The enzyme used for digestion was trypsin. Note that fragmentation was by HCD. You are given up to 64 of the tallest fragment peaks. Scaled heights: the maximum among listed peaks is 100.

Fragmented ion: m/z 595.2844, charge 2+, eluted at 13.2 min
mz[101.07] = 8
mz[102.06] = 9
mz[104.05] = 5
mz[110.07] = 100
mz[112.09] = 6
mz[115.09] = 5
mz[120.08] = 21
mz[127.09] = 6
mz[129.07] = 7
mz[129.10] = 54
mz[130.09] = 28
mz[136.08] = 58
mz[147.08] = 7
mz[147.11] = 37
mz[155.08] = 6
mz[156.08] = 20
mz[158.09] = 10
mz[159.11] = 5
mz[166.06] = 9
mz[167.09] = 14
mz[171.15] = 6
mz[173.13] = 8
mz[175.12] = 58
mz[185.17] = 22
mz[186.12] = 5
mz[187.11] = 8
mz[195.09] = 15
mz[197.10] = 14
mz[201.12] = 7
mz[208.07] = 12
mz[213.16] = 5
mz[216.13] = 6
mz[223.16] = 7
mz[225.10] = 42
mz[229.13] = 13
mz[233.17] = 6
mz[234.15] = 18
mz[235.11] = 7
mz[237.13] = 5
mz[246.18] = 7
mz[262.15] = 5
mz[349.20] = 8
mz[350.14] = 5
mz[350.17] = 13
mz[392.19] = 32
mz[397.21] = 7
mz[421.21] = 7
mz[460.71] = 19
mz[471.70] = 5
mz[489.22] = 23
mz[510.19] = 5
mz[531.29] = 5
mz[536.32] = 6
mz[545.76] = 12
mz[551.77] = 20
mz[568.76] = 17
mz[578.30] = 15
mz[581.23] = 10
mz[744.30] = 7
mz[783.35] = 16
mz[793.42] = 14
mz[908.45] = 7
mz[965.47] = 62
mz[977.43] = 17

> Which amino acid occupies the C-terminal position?
R (arginine).

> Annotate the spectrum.
y1 175.12
y4 536.32
y6 793.42
y7 908.45
y8 965.47
y9^2+ 551.77
b2 225.10
y1-17 158.09
a2 197.10
Q immonium 101.07
E immonium 102.06
H immonium 110.07
R-17 immonium 112.09
F immonium 120.08

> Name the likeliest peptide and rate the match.
SHGDQEIFTR (0.99)

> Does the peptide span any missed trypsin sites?
None present.

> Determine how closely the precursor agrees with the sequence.
From the calculated m/z, 595.2835, an error of +1.6 ppm follows.

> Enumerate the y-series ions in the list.
y1, y4, y6, y7, y8 and y9.

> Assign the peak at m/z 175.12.
That peak, m/z 175.12, is y1: the last residue (R), charge 1+.